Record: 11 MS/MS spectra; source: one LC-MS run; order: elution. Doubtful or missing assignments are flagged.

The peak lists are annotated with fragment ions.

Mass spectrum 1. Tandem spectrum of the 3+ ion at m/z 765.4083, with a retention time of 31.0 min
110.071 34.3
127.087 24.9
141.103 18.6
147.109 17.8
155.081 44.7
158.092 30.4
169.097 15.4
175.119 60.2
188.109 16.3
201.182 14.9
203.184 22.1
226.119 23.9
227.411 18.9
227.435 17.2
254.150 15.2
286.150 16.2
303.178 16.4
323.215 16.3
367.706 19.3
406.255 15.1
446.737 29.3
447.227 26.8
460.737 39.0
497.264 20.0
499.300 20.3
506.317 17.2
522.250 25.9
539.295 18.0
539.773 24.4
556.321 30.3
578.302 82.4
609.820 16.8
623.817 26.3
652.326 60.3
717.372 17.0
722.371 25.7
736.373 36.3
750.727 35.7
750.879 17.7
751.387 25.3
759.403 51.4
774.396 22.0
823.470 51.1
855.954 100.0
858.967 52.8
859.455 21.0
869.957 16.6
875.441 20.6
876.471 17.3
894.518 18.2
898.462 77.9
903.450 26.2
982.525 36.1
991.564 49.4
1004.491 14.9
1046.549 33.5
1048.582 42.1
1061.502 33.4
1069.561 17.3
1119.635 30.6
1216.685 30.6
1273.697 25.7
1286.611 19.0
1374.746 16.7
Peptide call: not identified

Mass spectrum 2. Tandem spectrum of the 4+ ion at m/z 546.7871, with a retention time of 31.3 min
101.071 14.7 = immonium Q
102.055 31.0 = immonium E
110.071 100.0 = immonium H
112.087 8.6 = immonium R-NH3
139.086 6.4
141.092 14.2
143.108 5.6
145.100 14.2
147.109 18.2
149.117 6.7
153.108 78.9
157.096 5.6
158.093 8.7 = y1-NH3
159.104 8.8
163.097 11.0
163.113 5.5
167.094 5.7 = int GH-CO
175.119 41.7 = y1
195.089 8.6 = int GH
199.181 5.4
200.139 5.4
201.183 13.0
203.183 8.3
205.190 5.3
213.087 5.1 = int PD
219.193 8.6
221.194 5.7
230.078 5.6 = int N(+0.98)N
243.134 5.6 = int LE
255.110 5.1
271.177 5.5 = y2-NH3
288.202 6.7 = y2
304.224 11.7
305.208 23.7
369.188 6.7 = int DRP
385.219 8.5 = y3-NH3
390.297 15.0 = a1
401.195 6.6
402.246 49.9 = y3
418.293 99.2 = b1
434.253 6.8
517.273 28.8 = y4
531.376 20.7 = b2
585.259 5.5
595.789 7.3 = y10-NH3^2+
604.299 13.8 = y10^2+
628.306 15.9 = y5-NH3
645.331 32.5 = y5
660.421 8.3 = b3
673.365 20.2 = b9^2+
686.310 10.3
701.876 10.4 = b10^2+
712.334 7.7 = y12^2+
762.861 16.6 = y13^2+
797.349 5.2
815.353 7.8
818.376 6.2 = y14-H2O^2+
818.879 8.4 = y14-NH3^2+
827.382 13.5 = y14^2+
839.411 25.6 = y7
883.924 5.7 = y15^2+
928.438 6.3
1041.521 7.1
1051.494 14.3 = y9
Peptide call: (+304.21)-LLETTDRPDGHQN(+0.98)NLR [secure]
Modifications: an iTRAQ 8-plex tag on the N-terminus and deamidation on N13
Monoisotopic mass: 2183.1238 Da
Share of listed intensity explained: 68%
Bonds covered: 13 of 15
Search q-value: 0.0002

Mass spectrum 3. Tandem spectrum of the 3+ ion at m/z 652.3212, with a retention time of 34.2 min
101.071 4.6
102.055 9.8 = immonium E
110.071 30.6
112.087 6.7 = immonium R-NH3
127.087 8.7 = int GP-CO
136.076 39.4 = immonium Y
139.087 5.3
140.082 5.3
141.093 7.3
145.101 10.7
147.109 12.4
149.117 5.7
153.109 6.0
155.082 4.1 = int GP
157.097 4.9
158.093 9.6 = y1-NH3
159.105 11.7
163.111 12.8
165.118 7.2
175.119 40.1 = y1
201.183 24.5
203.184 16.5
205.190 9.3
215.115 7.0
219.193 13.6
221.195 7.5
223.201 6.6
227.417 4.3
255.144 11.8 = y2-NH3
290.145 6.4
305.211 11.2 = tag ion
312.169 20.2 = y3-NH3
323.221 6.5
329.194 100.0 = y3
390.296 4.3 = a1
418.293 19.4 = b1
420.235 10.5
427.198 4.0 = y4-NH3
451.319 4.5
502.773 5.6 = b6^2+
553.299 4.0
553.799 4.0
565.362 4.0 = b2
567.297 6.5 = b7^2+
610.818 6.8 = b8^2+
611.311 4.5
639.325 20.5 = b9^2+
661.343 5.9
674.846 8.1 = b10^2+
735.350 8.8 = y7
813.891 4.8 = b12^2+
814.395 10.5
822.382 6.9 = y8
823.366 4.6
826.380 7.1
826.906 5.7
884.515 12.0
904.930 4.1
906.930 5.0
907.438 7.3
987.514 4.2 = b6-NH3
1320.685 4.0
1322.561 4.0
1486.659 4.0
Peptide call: (+304.21)-IFRD(-18.01)GEESGAYDGPR [uncertain]; alternatively (+304.21)-IFRDGE(-18.01)ESGAYDGPR [outside chance]
Same sequence; the site is what is uncertain.

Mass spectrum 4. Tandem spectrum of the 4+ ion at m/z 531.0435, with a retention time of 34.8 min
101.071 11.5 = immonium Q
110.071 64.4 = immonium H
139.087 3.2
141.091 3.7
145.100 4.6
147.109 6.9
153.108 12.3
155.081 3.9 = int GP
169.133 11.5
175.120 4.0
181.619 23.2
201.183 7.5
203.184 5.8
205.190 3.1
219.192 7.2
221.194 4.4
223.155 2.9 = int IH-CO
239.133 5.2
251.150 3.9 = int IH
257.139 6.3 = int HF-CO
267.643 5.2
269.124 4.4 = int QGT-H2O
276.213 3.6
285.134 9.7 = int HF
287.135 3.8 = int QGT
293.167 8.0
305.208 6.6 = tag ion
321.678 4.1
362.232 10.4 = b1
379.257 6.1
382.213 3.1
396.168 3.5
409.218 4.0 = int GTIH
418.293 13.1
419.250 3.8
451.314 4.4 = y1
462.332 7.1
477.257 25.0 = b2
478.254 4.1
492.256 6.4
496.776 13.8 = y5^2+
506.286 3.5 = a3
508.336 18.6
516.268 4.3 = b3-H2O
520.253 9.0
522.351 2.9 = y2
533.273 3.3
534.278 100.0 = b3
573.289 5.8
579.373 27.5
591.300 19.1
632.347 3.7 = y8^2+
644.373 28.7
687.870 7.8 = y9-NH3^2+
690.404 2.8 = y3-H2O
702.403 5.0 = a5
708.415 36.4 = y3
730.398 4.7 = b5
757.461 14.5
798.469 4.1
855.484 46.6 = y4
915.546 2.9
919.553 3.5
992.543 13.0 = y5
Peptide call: (+304.21)-GDGPVQGTIHFE(+57.02)AK(+304.21) [uncertain]

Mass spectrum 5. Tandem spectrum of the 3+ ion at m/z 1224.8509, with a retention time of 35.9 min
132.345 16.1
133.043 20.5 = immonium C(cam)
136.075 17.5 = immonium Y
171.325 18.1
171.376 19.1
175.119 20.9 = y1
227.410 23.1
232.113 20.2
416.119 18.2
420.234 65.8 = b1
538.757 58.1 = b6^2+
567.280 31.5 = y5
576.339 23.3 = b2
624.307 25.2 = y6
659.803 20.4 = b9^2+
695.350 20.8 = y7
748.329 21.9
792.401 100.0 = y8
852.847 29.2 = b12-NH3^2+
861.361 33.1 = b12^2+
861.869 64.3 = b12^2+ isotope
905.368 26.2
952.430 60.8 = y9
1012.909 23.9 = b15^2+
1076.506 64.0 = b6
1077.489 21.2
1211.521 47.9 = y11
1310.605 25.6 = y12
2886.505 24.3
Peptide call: (+304.21)-DRPC(+57.02)QN(+0.98)GGQC(+57.02)QDSESSSYVC(+57.02)VC(+57.02)PAGFTGSR at M+1 [probable]
Modifications: an iTRAQ 8-plex tag on the N-terminus, carbamidomethylation on C4, deamidation on N6, carbamidomethylation on C10, carbamidomethylation on C20 and carbamidomethylation on C22
Monoisotopic mass: 3670.5448 Da
Share of listed intensity explained: 78%
Bonds covered: 14 of 29

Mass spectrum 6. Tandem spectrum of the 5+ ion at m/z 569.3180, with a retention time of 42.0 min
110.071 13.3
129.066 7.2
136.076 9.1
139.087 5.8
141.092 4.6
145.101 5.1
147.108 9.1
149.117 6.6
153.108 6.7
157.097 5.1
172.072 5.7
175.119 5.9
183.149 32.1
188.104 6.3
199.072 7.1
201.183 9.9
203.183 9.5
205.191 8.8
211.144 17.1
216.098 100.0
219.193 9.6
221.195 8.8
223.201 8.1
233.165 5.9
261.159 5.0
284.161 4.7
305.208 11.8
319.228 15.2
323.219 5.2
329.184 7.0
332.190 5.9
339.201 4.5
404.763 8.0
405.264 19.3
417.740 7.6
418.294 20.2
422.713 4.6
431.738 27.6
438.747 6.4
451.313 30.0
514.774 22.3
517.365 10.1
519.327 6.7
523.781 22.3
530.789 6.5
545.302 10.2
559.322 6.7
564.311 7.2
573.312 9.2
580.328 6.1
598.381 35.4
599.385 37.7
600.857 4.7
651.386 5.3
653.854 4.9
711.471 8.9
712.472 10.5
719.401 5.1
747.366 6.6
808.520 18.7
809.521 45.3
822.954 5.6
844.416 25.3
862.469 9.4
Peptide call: unassigned

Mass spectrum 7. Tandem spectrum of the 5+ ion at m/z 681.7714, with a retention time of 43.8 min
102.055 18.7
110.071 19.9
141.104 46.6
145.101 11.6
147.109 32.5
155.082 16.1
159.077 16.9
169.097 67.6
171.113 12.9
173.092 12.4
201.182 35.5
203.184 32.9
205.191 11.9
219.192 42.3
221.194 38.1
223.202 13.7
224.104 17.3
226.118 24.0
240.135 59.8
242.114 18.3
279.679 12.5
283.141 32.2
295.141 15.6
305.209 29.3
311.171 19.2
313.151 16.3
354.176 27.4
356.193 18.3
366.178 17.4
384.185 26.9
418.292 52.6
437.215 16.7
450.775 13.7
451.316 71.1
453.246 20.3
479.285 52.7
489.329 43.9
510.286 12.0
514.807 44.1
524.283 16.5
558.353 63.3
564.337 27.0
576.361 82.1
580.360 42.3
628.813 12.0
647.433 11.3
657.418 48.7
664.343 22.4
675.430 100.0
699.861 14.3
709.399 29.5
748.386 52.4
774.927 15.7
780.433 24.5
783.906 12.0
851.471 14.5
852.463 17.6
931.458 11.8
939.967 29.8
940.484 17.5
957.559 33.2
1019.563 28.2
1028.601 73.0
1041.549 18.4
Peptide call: not identified

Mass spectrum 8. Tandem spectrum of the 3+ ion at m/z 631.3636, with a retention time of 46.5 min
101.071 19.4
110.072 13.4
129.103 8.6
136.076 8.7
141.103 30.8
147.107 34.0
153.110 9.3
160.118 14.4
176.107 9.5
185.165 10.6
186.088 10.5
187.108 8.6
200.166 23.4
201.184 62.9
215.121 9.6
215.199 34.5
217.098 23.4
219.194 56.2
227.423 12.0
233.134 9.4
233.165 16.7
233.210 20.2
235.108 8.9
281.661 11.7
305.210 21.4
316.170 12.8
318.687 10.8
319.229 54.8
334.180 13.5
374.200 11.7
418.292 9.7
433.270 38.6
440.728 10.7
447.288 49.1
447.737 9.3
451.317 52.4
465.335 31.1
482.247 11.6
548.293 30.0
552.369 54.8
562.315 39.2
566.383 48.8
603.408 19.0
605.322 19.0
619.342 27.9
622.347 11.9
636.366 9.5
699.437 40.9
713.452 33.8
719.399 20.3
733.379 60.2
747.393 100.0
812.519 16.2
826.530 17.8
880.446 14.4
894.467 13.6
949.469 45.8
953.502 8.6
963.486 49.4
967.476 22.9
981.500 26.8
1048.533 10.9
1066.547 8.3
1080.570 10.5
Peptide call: no confident match

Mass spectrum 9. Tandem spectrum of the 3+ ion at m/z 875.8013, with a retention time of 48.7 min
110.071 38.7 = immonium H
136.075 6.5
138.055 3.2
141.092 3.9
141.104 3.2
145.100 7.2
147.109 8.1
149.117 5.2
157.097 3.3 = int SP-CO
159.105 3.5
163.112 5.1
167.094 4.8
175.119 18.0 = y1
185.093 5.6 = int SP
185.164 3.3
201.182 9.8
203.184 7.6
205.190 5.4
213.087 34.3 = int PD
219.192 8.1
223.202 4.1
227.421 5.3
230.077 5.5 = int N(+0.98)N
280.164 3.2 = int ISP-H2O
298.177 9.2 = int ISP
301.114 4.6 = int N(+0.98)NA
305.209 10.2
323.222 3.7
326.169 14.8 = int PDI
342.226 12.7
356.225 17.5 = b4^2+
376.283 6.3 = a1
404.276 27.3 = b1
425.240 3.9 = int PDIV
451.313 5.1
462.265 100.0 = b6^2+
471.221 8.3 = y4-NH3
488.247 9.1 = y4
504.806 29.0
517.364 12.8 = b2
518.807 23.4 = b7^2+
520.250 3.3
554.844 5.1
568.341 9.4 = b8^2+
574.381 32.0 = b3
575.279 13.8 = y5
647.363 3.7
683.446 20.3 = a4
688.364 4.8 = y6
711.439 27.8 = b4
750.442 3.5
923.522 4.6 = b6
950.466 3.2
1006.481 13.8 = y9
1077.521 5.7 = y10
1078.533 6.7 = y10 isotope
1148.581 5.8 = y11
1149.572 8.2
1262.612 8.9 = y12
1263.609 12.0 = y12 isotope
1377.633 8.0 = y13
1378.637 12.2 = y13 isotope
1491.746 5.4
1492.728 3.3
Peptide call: (+304.21)-VLGHPDIVIN(+0.98)NAAGNFISPSER [favoured]; alternatively (+304.21)-VLGHPDIVINN(+0.98)AAGNFISPSER [outside chance]
Same sequence; the site is what is uncertain.

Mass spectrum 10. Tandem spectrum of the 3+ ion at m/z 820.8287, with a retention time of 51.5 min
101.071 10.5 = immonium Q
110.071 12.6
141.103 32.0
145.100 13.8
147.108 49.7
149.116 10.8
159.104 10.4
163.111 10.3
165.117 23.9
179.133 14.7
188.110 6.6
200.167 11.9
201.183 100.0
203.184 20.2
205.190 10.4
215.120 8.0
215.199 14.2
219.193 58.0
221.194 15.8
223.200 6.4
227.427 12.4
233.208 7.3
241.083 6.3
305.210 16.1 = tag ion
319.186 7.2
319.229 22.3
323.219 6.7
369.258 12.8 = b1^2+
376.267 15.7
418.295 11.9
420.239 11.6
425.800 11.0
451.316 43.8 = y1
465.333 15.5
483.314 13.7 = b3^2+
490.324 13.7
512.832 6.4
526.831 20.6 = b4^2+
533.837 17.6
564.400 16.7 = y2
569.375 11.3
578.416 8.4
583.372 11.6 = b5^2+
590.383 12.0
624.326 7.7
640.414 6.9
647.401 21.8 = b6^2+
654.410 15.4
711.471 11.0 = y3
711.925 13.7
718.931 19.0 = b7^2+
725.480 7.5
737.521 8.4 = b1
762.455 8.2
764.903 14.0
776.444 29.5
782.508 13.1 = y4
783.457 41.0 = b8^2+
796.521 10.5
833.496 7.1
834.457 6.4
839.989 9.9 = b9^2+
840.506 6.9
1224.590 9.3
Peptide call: (+304.21)-K(+304.21)VESLQE(+14.02)EIAFLK(+304.21) [uncertain]; alternatively (+304.21)-K(+304.21)VESLQEE(+14.02)IAFLK(+304.21) [outside chance]; alternatively (+304.21)-K(+304.21)VE(+14.02)SLQEEIAFLK(+304.21) [outside chance]
Same sequence; the site is what is uncertain.

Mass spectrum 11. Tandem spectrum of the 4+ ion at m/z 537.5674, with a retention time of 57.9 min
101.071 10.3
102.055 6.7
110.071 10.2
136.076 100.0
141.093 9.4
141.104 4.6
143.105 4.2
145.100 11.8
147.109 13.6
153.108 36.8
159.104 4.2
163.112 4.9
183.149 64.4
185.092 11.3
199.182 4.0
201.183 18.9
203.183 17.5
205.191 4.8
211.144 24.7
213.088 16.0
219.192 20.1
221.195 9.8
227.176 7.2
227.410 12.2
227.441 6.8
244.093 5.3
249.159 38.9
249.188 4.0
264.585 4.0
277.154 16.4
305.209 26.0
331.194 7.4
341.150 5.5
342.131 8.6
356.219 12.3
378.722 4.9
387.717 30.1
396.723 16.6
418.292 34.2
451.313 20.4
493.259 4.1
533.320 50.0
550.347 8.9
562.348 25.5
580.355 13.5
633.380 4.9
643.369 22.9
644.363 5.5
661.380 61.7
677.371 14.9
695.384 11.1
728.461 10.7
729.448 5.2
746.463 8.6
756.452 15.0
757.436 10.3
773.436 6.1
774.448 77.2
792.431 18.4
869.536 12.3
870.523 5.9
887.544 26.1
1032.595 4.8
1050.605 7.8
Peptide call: unidentified

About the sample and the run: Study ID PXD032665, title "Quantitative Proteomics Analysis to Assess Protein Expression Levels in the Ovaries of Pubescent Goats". Organism of origin: Capra hircus. Experimental condition: strain: Anhui white goat; material: ovary; itraq mix: prepubertal and pubertal ovaries. Proteolysis was carried out with trypsin. MS used: Q Exactive HF.